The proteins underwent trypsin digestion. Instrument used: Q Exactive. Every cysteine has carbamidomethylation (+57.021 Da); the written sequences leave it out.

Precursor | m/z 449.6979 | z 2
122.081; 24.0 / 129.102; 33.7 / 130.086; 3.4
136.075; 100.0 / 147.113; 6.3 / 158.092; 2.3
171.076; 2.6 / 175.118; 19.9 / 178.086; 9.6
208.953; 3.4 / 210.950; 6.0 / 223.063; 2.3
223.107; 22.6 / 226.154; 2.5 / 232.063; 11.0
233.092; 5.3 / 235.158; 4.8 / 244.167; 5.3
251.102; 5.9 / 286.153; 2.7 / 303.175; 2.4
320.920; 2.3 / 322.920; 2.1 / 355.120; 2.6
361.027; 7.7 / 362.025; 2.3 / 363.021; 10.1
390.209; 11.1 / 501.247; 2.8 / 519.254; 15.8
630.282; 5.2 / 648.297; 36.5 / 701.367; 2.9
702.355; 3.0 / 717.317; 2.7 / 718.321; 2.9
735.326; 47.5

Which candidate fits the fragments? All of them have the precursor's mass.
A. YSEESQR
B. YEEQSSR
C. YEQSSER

A; YSEESQR. Matched b and y ion counts: 7 for A, 2 for B and 2 for C.

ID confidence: 0.99
Annotated peaks: Y immonium = 136.075 | y1-17 = 158.092 | y1 = 175.118 | a2 = 223.107 | b2-18 = 233.092 | b2 = 251.102 | y2-17 = 286.153 | y2 = 303.175 | y3 = 390.209 | y4 = 519.254 | y5-18 = 630.282 | y5 = 648.297 | y6-18 = 717.317 | y6 = 735.326